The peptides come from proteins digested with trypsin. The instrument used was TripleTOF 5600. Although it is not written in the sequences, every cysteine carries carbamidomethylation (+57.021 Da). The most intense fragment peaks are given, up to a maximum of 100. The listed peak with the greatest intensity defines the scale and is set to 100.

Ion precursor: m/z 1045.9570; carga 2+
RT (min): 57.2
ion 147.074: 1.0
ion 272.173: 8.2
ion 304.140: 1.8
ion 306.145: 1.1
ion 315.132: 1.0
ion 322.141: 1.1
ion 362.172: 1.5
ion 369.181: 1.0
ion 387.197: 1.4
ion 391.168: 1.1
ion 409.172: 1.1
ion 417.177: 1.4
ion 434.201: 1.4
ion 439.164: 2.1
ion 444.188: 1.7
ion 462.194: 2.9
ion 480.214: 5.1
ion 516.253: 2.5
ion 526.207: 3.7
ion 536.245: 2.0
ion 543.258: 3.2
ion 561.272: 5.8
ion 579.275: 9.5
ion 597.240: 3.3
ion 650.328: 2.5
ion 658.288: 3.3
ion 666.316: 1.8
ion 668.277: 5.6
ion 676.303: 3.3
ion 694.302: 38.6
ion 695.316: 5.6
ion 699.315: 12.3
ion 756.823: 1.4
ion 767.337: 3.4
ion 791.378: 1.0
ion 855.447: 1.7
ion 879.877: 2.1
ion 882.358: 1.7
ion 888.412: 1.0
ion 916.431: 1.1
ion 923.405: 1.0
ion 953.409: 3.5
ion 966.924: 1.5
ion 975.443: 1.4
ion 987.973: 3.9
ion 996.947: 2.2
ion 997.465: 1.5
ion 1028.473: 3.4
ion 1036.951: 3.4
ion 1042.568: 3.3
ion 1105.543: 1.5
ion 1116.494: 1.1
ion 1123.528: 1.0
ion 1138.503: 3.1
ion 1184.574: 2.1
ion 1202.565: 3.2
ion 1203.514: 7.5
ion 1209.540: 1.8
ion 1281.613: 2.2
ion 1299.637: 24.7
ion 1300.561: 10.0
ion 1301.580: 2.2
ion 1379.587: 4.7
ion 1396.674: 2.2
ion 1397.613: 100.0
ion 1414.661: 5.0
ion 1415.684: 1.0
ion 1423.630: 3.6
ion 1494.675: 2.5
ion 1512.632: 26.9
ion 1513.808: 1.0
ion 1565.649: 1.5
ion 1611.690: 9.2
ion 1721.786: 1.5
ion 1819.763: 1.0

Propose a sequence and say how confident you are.
1) ASSSFVDPPSYADVAASS(+79.97)PR	probable

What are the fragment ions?
ion	m/z
y13	1397.613
b7	694.302
y14	1512.632
y13-H3PO4	1299.637
y13^2	699.315
y12	1300.561
b6	579.275
y15	1611.690
y2	272.173
y11	1203.514
b6-H2O	561.272
y6	668.277
b5	480.214
y14-H3PO4	1414.661
y13-H2O	1379.587
y4	526.207
b14	1423.630
y9	953.409
y7	767.337
precursor-H2O^2	1036.951
y5	597.240
b7-H2O	676.303
y12-H3PO4	1202.565
b11	1138.503
b5-H2O	462.194
b15	1494.675
y13-H3PO4^2	650.328
y3	439.164
y16^2	879.877
b12	1209.540
y9-H3PO4	855.447
y8	882.358
internal-FVD	362.172
y11-H3PO4	1105.543
y18^2	966.924
b18-H3PO4	1721.786
y14^2	756.823
b10	975.443
internal-SSF	322.141
internal-SSSF	409.172
y10	1116.494
b4-H2O	315.132
b9	888.412
y17^2	923.405
b18	1819.763

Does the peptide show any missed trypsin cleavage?
There are none.

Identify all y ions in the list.
y2, y3, y4, y5, y6, y7, y8, y9, y10, y11, y12, y13, y14, y15, y16, y17 and y18.

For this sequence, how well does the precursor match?
Computed m/z 1045.9570, giving 0.0 ppm error.

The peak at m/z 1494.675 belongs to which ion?
Assignment for m/z 1494.675: b15, i.e. the first 15 residues (ASSSFVDPPSYADVA), charge 1+.